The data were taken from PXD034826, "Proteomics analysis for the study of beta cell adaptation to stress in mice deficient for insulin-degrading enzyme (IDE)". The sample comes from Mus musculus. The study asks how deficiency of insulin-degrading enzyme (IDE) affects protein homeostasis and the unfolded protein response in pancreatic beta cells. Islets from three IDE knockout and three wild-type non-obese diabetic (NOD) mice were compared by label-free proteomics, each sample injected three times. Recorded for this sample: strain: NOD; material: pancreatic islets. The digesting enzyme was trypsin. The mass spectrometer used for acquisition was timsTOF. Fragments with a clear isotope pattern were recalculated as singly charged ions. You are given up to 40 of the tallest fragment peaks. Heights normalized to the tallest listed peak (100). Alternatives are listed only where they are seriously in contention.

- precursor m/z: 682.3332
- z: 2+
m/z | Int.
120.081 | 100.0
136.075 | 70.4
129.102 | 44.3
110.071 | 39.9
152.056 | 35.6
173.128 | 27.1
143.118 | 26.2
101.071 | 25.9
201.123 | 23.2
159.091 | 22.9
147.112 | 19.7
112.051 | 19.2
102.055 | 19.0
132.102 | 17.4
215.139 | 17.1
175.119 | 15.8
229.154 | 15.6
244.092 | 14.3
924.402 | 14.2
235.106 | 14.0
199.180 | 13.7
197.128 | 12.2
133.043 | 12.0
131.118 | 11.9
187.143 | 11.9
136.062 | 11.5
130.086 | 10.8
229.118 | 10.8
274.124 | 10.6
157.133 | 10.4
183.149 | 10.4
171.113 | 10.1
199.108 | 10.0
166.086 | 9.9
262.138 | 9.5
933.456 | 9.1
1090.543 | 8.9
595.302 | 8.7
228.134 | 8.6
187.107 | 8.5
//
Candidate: IC(+57.02)C(+57.02)DILDVLDK
Match confidence: low
Other candidates: -
Labelled peaks: y1 (147.112), y2 (262.138), y9 (1090.543), b2 (274.124), y1-H2O (129.102), y1-NH3 (130.086), imm(C(cam)) (133.043)